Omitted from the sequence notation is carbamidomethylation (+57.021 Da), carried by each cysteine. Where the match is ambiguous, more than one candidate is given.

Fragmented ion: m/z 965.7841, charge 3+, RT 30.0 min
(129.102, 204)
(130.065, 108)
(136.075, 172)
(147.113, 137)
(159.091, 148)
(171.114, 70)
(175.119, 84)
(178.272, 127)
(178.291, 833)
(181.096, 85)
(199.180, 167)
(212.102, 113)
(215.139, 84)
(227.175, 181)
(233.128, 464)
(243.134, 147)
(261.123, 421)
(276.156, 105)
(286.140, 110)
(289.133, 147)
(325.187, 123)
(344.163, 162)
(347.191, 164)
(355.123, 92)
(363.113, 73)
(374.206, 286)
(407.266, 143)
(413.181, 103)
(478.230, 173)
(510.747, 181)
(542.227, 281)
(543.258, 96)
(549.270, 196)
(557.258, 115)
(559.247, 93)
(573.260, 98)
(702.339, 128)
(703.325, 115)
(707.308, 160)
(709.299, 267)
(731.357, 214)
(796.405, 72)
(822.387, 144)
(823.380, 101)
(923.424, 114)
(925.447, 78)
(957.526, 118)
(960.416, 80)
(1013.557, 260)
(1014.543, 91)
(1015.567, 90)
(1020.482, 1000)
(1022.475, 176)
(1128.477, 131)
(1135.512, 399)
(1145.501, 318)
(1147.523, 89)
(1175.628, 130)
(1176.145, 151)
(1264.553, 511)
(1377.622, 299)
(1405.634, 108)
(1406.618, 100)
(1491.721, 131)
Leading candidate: CKNWIEENAPYLLEDPTLCAMAEK 99%
PTMs: only the fixed ones
Formula: C126H195N31O41S3
Monoisotopic mass: 2894.3289 Da
Explained intensity: 64%
Bonds covered: 17 of 23
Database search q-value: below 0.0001
Taxon: Mus musculus
Fragment assignments: 129.102 -> y1-18, 136.075 -> imm(Y), 147.113 -> y1, 159.091 -> imm(W), 199.180 -> internal LL-28, 215.139 -> internal TL, 227.175 -> internal LL, 233.128 -> internal PY-28, 243.134 -> internal IE, 261.123 -> internal PY, 276.156 -> y2, 289.133 -> b2, 347.191 -> y3, 363.113 -> internal CAM, 374.206 -> internal PYL, 478.230 -> y4, 510.747 -> y9(2+), 543.258 -> internal NWIE, 549.270 -> y5, 559.247 -> y10-18(2+), 573.260 -> b9(2+), 702.339 -> b5, 703.325 -> b11(2+), 709.299 -> y6, 731.357 -> internal PYLLED, 822.387 -> y7, 923.424 -> y8, 960.416 -> b7, 1020.482 -> y9, 1128.477 -> b9-17, 1135.512 -> y10, 1145.501 -> b9, 1264.553 -> y11, 1377.622 -> y12, 1405.634 -> b11

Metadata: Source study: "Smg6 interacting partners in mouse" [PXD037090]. The sample was taken from Mus musculus. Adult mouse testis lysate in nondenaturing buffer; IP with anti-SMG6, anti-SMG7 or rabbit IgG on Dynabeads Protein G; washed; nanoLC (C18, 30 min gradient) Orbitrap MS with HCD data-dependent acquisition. Recorded for this sample: material: chromatoid body from testis; genotype: Smg6 germ-cell conditional knockout (Ngn3-Cre); extract: DDX4 immunoprecipitation (chromatoid body isolation). Digestion of the proteins employed trypsin. Instrument: LTQ Orbitrap Elite (fragmentation by HCD).